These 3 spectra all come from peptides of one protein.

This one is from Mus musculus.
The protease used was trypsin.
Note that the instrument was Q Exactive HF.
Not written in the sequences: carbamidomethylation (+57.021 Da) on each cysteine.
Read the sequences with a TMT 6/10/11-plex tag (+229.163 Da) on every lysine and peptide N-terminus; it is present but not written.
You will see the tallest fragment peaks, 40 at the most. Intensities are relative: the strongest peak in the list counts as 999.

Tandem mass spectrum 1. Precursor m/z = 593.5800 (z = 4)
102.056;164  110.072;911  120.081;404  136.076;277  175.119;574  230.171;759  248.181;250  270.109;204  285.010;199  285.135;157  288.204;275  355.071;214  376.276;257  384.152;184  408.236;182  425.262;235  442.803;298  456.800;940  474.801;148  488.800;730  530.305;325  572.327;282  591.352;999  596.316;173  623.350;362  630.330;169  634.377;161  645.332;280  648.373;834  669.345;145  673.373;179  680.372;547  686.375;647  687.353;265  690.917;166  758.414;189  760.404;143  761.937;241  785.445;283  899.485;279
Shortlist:
- M(ox)ELKPGDNLNVNFHLR: high
Fragment annotation: imm E = 102.056, imm H = 110.072, imm F = 120.081, y1+ = 175.119, intact tag = 230.171, internal PGD = 270.109, internal FH = 285.135, y2+ = 288.204, internal PGDN = 384.152, y3-NH3+ = 408.236, y3+ = 425.262, b4++ = 488.800, y4+ = 572.327, b7++ = 623.350, y5-NH3+ = 669.345, b8++ = 680.372, y5+ = 686.375, y6+ = 785.445, y7+ = 899.485

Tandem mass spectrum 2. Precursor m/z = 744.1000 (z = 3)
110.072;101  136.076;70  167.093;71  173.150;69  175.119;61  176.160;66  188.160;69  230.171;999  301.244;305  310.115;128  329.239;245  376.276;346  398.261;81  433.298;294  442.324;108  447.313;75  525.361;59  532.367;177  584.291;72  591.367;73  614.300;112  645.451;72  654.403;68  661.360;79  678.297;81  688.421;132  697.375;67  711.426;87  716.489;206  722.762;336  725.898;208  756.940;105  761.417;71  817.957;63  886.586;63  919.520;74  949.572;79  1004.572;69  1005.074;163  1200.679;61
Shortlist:
- VLM(ox)EGVRPSNADALVGK: fairly high
Fragment annotation: intact tag = 230.171, a1+ = 301.244, b1+ = 329.239, y1+ = 376.276, y2+ = 433.298, b2+ = 442.324, b3-CH4SO+ = 525.361, y3+ = 532.367, y4+ = 645.451, b4-CH4SO+ = 654.403, b5-CH4SO+ = 711.426, y5+ = 716.489, prec-CH4SO+++ = 722.762, y13++ = 756.940, y10+ = 1200.679

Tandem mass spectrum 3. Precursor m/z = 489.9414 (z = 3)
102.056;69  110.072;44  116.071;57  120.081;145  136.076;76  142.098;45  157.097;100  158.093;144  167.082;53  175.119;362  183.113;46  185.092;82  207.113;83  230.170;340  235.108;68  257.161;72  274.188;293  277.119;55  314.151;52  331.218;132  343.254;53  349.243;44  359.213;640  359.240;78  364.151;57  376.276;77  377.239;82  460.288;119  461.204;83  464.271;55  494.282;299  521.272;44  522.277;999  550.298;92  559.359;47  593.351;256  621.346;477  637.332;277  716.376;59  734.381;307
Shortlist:
- EYVLPSFEVR: high
Fragment annotation: imm E = 102.056, imm F = 120.081, imm Y = 136.076, internal PS-CO = 157.097, y1-NH3+ = 158.093, internal PS-H2O = 167.082, y1+ = 175.119, internal PS = 185.092, internal SF-CO = 207.113, intact tag = 230.170, internal SF = 235.108, y2-NH3+ = 257.161, y2+ = 274.188, internal FE = 277.119, a1+ = 331.218, b1+ = 359.213, internal SFE = 364.151, internal PSFE = 461.204, a2+ = 494.282, b2+ = 522.277, y4+ = 550.298, a3+ = 593.351, b3+ = 621.346, y5+ = 637.332, y6-H2O+ = 716.376, y6+ = 734.381

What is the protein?
Complement C3 (C3, P01027).